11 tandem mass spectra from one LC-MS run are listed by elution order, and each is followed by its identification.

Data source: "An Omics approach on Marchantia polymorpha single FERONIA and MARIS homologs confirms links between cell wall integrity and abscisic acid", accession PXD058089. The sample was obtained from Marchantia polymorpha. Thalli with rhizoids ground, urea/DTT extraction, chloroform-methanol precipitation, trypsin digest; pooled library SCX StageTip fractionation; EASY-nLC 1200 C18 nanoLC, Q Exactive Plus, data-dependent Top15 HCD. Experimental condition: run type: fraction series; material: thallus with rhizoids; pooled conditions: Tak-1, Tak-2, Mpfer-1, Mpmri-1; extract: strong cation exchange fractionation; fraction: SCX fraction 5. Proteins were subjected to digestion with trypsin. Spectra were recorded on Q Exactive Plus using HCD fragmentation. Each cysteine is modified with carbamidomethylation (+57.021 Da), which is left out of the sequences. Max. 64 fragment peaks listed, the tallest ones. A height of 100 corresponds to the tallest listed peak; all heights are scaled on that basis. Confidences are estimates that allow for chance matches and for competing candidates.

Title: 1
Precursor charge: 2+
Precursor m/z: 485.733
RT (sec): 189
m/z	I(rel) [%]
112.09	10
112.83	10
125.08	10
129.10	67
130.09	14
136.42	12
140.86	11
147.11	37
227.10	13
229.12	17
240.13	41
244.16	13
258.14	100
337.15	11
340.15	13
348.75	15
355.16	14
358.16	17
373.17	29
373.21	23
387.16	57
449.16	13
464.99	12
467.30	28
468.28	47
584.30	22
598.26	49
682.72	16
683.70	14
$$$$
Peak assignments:
y(1) +K	147.11
y(3) +PE	373.21
y(5) +PN	584.30
b(3) +RDD	387.16
b(5) +PN	598.26
y(1)-H2O	129.10
y(1)-NH3	130.09
y(2)-H2O	258.14
int PE	227.10
Imm-R-NH3	112.09
Candidate: RDDPNPEK
Confidence: high
Molecular formula: C39H63N13O16
Matched intensity: 54%
Bonds covered: 3 of 7
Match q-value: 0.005
Residues whose order the peaks leave open: R1-D3, P4-N5, P6-E7

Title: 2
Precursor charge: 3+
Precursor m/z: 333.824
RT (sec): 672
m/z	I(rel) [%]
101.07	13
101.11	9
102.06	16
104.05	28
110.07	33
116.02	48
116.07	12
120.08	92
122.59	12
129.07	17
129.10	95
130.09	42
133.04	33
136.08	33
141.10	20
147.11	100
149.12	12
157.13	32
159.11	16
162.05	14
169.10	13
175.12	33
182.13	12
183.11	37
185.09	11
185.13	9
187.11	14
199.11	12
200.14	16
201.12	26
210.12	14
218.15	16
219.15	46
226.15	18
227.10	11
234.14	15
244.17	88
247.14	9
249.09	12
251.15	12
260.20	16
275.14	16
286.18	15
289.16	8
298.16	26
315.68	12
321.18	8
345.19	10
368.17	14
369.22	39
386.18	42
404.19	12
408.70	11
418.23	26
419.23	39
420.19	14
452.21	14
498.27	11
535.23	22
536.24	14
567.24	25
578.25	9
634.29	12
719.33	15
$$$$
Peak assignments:
y(1) +K	147.11
y(2) +P	244.17
y(2)++	122.59
y(3) +C	404.19
y(5) +ET	634.29
y(6)++ +H	386.18
y(1)-H2O	129.10
y(1)-NH3	130.09
y(2)-H2O	226.15
b(5)-H2O	578.25
a(2)	201.12
Imm-K	101.11
Imm-E	102.06
Imm-H	110.07
Imm-C(cam)	133.04
Candidate: DLHETCPK
Confidence: very high
Molecular formula: C41H66N12O15S
Matched intensity: 36%
Bonds covered: 5 of 7
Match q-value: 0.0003
Residues whose order the peaks leave open: D1-L2, E4-T5

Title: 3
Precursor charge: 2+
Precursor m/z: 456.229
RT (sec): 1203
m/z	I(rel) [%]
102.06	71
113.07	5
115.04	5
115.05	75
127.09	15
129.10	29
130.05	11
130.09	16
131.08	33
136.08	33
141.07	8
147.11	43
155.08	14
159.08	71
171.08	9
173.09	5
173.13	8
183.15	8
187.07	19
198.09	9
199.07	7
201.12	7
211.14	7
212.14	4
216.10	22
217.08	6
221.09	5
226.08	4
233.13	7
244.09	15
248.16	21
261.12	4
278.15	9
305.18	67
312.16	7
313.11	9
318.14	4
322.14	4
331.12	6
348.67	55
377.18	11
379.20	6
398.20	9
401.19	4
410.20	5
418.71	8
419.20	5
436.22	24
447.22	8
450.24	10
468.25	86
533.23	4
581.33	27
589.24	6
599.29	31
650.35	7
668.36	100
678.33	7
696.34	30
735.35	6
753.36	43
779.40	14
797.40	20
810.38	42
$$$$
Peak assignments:
y(1) +K	147.11
y(2) +T	248.16
y(3) +G	305.18
y(4) +Y	468.25
y(5) +I	581.33
y(6) +S	668.36
y(7) +E	797.40
b(2) +GG	115.05
b(3) +E	244.09
b(4) +S	331.12
y(1)-H2O	129.10
y(1)-NH3	130.09
y(4)-H2O	450.24
y(6)-H2O	650.35
y(7)-H2O	779.40
y(8)-H2O++	418.71
b(3)-H2O	226.08
b(4)-H2O	313.11
a(3)	216.10
precursor-H2O++	447.22
int GT-CO	131.08
int GT-H2O	141.07
int GT	159.08
int SI-CO	173.13
int GE	187.07
int ES-H2O	199.07
int SI	201.12
int ES	217.08
int YG	221.09
int YGT	322.14
Imm-E	102.06
Imm-Y	136.08
Candidate: GGESIYGTK
Confidence: very high
Molecular formula: C39H62N10O15
Matched intensity: 68%
Bonds covered: 7 of 8
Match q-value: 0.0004
Residues whose order the peaks leave open: none

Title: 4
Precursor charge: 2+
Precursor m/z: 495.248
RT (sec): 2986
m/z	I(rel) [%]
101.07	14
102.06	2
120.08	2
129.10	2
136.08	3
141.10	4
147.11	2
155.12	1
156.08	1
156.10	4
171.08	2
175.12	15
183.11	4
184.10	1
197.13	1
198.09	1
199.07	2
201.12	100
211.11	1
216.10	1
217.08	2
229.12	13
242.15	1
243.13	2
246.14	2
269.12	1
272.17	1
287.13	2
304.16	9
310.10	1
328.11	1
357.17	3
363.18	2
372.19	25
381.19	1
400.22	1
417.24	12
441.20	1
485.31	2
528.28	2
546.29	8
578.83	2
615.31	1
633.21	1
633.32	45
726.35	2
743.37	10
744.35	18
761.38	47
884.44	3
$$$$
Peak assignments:
y(1) +R	175.12
y(2) +E	304.16
y(3) +L	417.24
y(4) +E	546.29
y(5) +S	633.32
y(6) +Q	761.38
y(6)++	381.19
b(2) +DI	229.12
b(3) +Q	357.17
y(2)-NH3	287.13
y(3)-NH3	400.22
y(4)-H2O	528.28
y(5)-H2O	615.31
y(6)-H2O	743.37
y(6)-NH3	744.35
y(6)-H2O++	372.19
b(2)-H2O	211.11
a(2)	201.12
int QS-H2O	198.09
int SE-H2O	199.07
int QS	216.10
int SE	217.08
int IQ	242.15
int EL	243.13
Imm-Q	101.07
Imm-E	102.06
Candidate: DIQSELER
Confidence: very high
Molecular formula: C40H68N12O17
Matched intensity: 88%
Bonds covered: 6 of 7
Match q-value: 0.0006
Protein: Ribosomal protein L3 (AXG93_461s1200, A0A176VDP4)
Residues whose order the peaks leave open: D1-I2

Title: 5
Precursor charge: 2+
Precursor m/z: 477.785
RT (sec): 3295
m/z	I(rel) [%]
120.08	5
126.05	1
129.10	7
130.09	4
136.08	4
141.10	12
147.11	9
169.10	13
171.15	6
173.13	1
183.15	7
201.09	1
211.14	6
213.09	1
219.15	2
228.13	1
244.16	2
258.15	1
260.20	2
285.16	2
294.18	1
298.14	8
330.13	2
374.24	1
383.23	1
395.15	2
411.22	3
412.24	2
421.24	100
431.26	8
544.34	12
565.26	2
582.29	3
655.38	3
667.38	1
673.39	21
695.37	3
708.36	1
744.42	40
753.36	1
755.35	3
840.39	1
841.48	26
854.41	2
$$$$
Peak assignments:
y(1) +K	147.11
y(2) +L	260.20
y(3) +N	374.24
y(4) +G	431.26
y(5) +L	544.34
y(6) +E	673.39
y(7) +A	744.42
y(8) +P	841.48
y(8)++	421.24
b(2) +IP	211.14
b(4) +AE	411.22
b(7) +LGN	695.37
y(1)-H2O	129.10
y(1)-NH3	130.09
y(6)-H2O	655.38
y(8)-H2O++	412.24
a(2)	183.15
a(4)	383.23
a(7)	667.38
int PA-CO	141.10
int PA	169.10
int AE	201.09
int NL	228.13
int LGN	285.16
int PAE	298.14
int PAELGN	582.29
Candidate: IPAELGNLK
Confidence: very high
Molecular formula: C43H75N11O13
Matched intensity: 88%
Bonds covered: 8 of 8
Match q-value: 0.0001
Protein: Uncharacterized protein (AXG93_1864s1120, A0A176WR33)
Residues whose order the peaks leave open: none

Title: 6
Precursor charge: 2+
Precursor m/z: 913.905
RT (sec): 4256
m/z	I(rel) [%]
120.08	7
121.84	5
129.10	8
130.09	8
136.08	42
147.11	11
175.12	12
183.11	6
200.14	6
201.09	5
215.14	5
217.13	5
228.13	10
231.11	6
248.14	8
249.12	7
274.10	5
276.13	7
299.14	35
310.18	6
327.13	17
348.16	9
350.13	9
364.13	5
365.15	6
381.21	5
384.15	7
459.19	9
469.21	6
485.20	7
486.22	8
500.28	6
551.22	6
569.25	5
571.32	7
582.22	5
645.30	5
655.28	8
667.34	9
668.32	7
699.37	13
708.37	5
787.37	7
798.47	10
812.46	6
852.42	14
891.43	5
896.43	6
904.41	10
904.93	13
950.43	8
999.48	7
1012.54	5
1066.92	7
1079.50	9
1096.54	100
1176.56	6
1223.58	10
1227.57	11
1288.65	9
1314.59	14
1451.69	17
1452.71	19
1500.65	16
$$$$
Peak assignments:
y(1) +K	147.11
y(2) +Y	310.18
y(3) +A	381.21
y(6) +QQA	708.37
y(8) +GS	852.42
y(9) +F	999.48
y(10) +P	1096.54
y(11) +M	1227.57
y(12) +S	1314.59
y(14) +GE	1500.65
b(2) +YY	327.13
b(3) +G	384.15
y(1)-H2O	129.10
y(1)-NH3	130.09
y(10)-NH3	1079.50
b(5)-H2O	582.22
a(2)	299.14
int GES	274.10
int YGE	350.13
int PFGSQQ	645.30
Imm-F	120.08
Imm-Y	136.08
Candidate: YYGESMPFGSQQAAYK
Confidence: very high
Molecular formula: C83H115N19O26S
Matched intensity: 51%
Bonds covered: 11 of 15
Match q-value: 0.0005
Residues whose order the peaks leave open: G9-S10, Q11-A13

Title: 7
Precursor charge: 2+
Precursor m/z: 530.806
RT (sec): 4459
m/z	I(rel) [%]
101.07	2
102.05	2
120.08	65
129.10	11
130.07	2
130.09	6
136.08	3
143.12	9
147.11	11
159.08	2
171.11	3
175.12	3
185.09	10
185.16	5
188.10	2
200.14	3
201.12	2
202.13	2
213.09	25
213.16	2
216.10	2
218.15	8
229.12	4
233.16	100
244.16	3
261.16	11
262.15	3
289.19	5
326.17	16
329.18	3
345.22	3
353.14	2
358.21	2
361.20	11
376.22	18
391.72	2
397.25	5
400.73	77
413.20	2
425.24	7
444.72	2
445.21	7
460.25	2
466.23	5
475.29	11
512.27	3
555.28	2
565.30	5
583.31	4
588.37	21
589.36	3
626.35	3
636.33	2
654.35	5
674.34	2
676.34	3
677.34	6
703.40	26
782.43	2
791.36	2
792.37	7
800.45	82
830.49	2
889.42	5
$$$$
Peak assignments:
y(1) +K	147.11
y(2) +A	218.15
y(3) +A	289.19
y(4) +S	376.22
y(5) +V	475.29
y(6) +L	588.37
y(7) +D	703.40
y(8) +P	800.45
y(8)++	400.73
b(2) +FI	261.16
y(1)-H2O	129.10
y(1)-NH3	130.09
y(2)-H2O	200.14
y(2)-NH3	201.12
y(4)-H2O	358.21
y(8)-H2O	782.43
y(8)-H2O++	391.72
a(2)	233.16
int SA	159.08
int PD-CO	185.09
int LV-CO	185.16
int PD	213.09
int LV	213.16
int DL	229.12
int IPD	326.17
int VSAA	329.18
int PDLV	425.24
int PDLVS	512.27
int PDLVSA	583.31
Imm-F	120.08
Candidate: FIPDLVSAAK
Confidence: very high
Molecular formula: C50H81N11O14
Matched intensity: 82%
Bonds covered: 8 of 9
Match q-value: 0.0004
Residues whose order the peaks leave open: F1-I2

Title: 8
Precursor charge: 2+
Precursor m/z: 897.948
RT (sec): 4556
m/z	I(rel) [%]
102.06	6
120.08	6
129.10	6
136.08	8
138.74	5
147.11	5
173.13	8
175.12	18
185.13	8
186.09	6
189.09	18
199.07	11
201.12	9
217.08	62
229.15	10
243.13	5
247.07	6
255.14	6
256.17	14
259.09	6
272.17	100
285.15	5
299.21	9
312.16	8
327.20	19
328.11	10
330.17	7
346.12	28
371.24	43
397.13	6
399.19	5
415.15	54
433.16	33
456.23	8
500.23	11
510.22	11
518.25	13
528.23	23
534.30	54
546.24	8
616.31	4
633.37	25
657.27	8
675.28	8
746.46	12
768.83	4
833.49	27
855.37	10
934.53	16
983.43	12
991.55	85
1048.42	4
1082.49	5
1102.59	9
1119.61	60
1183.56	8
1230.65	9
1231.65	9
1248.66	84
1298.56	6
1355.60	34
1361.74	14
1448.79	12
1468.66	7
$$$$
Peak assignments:
y(1) +R	175.12
y(2) +P	272.17
y(3) +V	371.24
y(4) +Y	534.30
y(5) +V	633.37
y(6) +L	746.46
y(7) +S	833.49
y(8) +T	934.53
y(9) +G	991.55
y(10) +Q	1119.61
y(11) +E	1248.66
y(12) +I	1361.74
b(2) +SE	217.08
b(3) +E	346.12
b(4) +S	433.16
b(5) +I	546.24
b(6) +E	675.28
y(2)-NH3	255.14
y(10)-NH3	1102.59
y(11)-H2O	1230.65
b(2)-H2O	199.07
b(3)-H2O	328.11
b(4)-H2O	415.15
b(5)-H2O	528.23
b(6)-H2O	657.27
a(2)	189.09
a(5)	518.25
int SI-CO	173.13
int QG	186.09
int SI	201.12
int IE	243.13
int EE	259.09
int ESI-H2O	312.16
int ESI	330.17
Imm-E	102.06
Imm-Y	136.08
y(11)-H2O M+1	1231.65
Candidate: SEESIEQGTSLVYVPR selected as M+1
Confidence: high
Molecular formula: C77H124N20O29
Matched intensity: 79%
Bonds covered: 14 of 15
Residues whose order the peaks leave open: S1-E2

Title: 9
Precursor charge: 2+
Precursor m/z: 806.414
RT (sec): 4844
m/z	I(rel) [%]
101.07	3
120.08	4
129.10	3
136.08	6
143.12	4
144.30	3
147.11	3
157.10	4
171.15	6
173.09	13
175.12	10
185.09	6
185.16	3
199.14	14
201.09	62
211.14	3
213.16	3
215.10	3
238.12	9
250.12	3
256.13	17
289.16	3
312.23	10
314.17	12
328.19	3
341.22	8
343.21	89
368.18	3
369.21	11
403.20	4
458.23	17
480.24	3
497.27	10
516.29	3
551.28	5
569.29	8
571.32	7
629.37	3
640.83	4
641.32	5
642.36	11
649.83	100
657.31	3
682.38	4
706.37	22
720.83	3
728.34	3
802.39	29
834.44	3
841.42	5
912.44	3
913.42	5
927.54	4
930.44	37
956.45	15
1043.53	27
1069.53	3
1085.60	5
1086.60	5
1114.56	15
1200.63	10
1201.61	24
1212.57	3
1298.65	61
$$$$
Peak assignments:
y(1) +R	175.12
y(3) +PA	343.21
y(4) +D	458.23
y(5) +I	571.32
y(6) +A	642.36
y(7) +C	802.39
y(8) +Q	930.44
y(9) +L	1043.53
y(10) +A	1114.56
y(11) +S	1201.61
y(12) +P	1298.65
y(12)++	649.83
y(13)++ +L	706.37
b(2) +AE	201.09
b(3) +L	314.17
b(6) +PSA	569.29
b(7) +L	682.38
y(8)-H2O	912.44
y(8)-NH3	913.42
y(12)-H2O++	640.83
y(12)-NH3++	641.32
b(5)-H2O	480.24
b(6)-H2O	551.28
a(2)	173.09
int PS-CO	157.10
int PS	185.09
int LP	211.14
int PSA-H2O	238.12
int PSA	256.13
int LPSA	369.21
int PSALQ	497.27
int PSALQC	657.31
Imm-Q	101.07
Candidate: AELPSALQCAIDPAR
Confidence: very high
Molecular formula: C68H114N20O23S
Matched intensity: 81%
Bonds covered: 12 of 14
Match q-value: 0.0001
Residues whose order the peaks leave open: A1-E2, P13-A14

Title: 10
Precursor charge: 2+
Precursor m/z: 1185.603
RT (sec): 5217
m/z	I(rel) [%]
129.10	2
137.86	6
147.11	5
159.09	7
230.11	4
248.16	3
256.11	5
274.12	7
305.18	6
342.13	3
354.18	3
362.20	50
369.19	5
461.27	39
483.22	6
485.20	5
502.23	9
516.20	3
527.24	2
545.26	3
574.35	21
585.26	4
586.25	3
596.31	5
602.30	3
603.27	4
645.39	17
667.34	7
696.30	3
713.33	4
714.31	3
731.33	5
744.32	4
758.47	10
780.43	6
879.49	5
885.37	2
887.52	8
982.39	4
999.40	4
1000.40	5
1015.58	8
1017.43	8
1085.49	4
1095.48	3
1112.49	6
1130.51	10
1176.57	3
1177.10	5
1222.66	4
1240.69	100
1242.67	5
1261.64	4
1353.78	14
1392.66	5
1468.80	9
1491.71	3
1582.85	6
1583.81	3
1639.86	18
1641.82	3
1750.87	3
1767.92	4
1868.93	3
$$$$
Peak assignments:
y(1) +K	147.11
y(2) +T	248.16
y(3) +G	305.18
y(4) +G	362.20
y(5) +V	461.27
y(6) +I	574.35
y(7) +A	645.39
y(8) +L	758.47
y(9) +E	887.52
y(10) +Q	1015.58
y(12) +PQ	1240.69
y(13) +L	1353.78
y(14) +D	1468.80
y(15) +N	1582.85
y(16) +G	1639.86
y(17) +Q	1767.92
b(2) +WS	274.12
b(4) +LD	502.23
b(5) +T	603.27
b(6) +Q	731.33
b(9) +GND	1017.43
b(10) +L	1130.51
y(1)-H2O	129.10
b(2)-H2O	256.11
b(3)-H2O	369.19
b(5)-H2O	585.26
b(6)-H2O	713.33
b(6)-NH3	714.31
b(8)-NH3	885.37
b(9)-NH3	1000.40
b(10)-H2O	1112.49
int TQ	230.11
int PQQ	354.18
int PQQE	483.22
int PQQEL	596.31
int PQQELA	667.34
Imm-W	159.09
Candidate: WSLDTQGNDLPQQELAIVGGTK
Confidence: very high
Molecular formula: C103H164N28O36
Matched intensity: 81%
Bonds covered: 18 of 21
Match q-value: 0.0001
Residues whose order the peaks leave open: W1-S2, L3-D4, P11-Q12

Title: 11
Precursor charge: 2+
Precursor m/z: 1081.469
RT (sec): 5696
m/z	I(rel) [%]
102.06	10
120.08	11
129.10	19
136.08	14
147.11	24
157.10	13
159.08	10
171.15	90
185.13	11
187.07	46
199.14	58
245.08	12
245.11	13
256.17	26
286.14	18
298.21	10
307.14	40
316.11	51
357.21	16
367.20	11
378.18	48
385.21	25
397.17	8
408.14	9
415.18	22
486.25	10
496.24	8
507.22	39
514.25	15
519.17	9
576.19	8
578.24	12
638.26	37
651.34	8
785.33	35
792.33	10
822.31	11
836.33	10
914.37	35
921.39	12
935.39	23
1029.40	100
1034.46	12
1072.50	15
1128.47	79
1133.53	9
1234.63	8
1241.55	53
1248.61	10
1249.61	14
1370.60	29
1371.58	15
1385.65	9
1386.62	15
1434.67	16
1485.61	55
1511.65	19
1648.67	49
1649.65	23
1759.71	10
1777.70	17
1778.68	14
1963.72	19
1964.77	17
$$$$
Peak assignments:
y(1) +K	147.11
y(2) +C	307.14
y(3) +A	378.18
y(4) +E	507.22
y(5) +M	638.26
y(6) +F	785.33
y(7) +E	914.37
y(8) +D	1029.40
y(9) +V	1128.47
y(10) +L	1241.55
y(11) +E	1370.60
y(12) +D	1485.61
y(13) +Y	1648.67
y(14) +E	1777.70
b(2) +VV	199.14
b(3) +G	256.17
b(4) +E	385.21
b(5) +E	514.25
b(7) +YD	792.33
b(8) +E	921.39
b(9) +L	1034.46
b(10) +V	1133.53
y(1)-H2O	129.10
y(14)-H2O	1759.71
b(4)-H2O	367.20
b(5)-H2O	496.24
a(2)	171.15
a(4)	357.21
a(5)	486.25
int VG	157.10
int GE-CO	159.08
int GE	187.07
int DE	245.08
int VGE	286.14
int GEE	316.11
int EYD	408.14
int VGEE	415.18
Imm-E	102.06
Imm-F	120.08
Imm-Y	136.08
Candidate: VVGEEYDELVDEFMEACK
Confidence: very high
Molecular formula: C93H140N20O35S2
Matched intensity: 79%
Bonds covered: 16 of 17
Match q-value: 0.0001
Residues whose order the peaks leave open: none